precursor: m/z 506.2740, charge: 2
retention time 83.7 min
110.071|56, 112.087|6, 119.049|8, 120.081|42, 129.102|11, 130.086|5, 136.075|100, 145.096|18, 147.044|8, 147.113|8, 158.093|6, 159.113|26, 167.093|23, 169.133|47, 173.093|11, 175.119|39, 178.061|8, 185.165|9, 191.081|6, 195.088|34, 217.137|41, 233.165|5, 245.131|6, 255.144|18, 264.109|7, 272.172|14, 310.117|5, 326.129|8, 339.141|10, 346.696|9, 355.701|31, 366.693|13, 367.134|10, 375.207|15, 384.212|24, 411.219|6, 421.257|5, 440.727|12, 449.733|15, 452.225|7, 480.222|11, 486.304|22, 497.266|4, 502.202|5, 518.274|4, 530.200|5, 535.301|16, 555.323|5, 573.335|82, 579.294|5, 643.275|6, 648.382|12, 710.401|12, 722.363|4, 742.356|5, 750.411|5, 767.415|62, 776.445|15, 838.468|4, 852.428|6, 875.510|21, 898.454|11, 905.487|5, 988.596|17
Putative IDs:
* LMGHSTLPR, probability 99%
Molecular formula: C43H74N14O12S
Error: +0.3 ppm
Intensity explained: 52%
Bond coverage: 7 of 8
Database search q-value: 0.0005
Protein match: Glutamate synthase, 4Fe-4S protein, small subunit (gltD, Q1LI92)
Location: 479-487
Taxon: Cupriavidus metallidurans
Termini: one end was not made by the enzyme
Order not shown by the fragments: T6-L7
Fragment assignments: 110.071 Imm-H; 112.087 Imm-R-NH3; 158.093 y1-NH3; 167.093 GH-CO internal; 175.119 y1; 195.088 GH internal; 217.137 a2; 245.131 b2; 255.144 y2-NH3; 272.172 y2; 326.129 MGH internal; 346.696 y6-H2O++; 355.701 y6++; 375.207 y7-H2O++; 384.212 y7++; 440.727 y8-H2O++; 449.733 y8++; 486.304 y4; 497.266 precursor-H2O++; 555.323 y5-H2O; 573.335 y5; 710.401 y6; 722.363 b7-H2O; 767.415 y7; 898.454 y8

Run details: Organism: Cupriavidus metallidurans CH34. Sample details: medium: Tris-buffered mineral salt medium with sodium gluconate. For digestion, trypsin was used. Note that the data were acquired on Orbitrap Exploris 480 with HCD fragmentation.